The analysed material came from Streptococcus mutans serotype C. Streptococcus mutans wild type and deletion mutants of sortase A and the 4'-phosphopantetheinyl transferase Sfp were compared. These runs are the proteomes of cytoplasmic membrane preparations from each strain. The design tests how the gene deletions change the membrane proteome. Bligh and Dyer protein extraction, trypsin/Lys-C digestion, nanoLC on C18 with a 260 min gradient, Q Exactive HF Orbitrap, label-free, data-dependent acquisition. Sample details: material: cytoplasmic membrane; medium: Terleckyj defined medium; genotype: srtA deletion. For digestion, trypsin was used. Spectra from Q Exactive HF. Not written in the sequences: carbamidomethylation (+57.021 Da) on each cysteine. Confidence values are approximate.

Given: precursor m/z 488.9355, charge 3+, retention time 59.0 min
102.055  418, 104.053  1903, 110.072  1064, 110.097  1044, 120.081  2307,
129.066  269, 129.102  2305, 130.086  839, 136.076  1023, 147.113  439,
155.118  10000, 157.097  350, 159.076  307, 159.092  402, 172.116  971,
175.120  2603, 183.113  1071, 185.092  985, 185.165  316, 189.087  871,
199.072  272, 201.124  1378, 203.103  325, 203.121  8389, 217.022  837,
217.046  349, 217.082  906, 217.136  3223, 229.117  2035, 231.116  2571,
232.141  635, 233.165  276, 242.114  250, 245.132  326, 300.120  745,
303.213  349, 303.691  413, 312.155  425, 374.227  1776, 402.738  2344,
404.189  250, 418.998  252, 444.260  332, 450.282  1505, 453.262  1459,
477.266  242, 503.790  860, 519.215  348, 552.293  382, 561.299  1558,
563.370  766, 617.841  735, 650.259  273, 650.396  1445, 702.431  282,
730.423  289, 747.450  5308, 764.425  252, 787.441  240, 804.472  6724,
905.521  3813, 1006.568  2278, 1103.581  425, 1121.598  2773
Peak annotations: 175.12 y1, 303.21 y2, 450.28 y3, 563.37 y4, 650.40 y5, 747.45 y6, 374.23 y6^2, 804.47 y7, 402.74 y7^2, 905.52 y8, 453.26 y8^2, 1006.57 y9, 503.79 y9^2, 1121.60 y10, 561.30 y10^2, 617.84 y11^2, 231.12 b2, 730.42 y6-NH3, 787.44 y7-NH3, 444.26 y8-H2O^2, 1103.58 y10-H2O, 552.29 y10-H2O^2, 203.12 a2, 157.10 int PS-CO, 159.08 int TG, 183.11 int SL-H2O, 185.09 int PS, 189.09 int DT-CO, 199.07 int DT-H2O, 201.12 int SL, 203.10 int TT, 217.08 int DT, 217.14 int MI-CO, 229.12 int ID, 242.11 int GPS, 245.13 int MI, 104.05 M immonium, 120.08 F immonium
Shortlist:
#1 VMIDTTGPSLFKR - 0.99
Elemental formula: C65H109N17O19S | Monoisotopic mass: 1463.7806 Da | Mass error: +2.8 ppm | Explained intensity: 73% | Backbone bonds with an ion: 11 of 12 | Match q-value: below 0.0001 | Protein match: Class I SAM-dependent RNA methyltransferase (IGS65_005550, A0AAX1K0U0) | Residues: 155-167 | Species: Streptococcus mutans